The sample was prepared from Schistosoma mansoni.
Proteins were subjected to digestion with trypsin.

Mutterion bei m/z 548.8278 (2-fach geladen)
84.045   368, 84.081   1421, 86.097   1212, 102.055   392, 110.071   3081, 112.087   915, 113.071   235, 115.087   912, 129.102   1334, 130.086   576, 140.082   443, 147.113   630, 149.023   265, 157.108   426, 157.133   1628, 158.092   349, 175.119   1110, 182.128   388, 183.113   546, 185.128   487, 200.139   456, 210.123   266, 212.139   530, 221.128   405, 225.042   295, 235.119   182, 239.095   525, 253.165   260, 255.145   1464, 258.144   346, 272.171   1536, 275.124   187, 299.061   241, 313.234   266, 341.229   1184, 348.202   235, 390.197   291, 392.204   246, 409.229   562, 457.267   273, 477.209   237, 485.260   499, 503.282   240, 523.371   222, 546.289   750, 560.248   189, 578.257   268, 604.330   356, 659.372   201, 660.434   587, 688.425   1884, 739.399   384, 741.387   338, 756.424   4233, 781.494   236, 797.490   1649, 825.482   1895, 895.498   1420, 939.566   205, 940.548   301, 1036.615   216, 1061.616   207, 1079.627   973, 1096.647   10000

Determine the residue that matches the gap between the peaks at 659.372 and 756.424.
A gap of 97.052 fits proline (P), residue mass 97.053.

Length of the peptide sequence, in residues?
A total of 9 residues.

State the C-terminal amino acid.
Arginine, written R.

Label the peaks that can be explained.
ion	m/z
y1	175.119
y2	272.171
y3	409.229
y4	546.289
y5	659.372
y6	756.424
b2	185.128
b3	341.229
b6	688.425
b7	825.482
y1-H2O	157.108
y1-NH3	158.092
y2-NH3	255.145
y3-NH3	392.204
y6-NH3	739.399
y7-NH3	895.498
a2	157.133
a3	313.234
a6	660.434
a7	797.490
precursor	1096.647
internal HP	235.119
internal HH	275.124
internal PLH	348.202
internal PLHH	485.260
imm L/I	86.097
imm H	110.071
imm R-NH3	112.087

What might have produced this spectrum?
1. AIRPLHHPR (confidence 99%)

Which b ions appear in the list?
b2, b3, b6 and b7.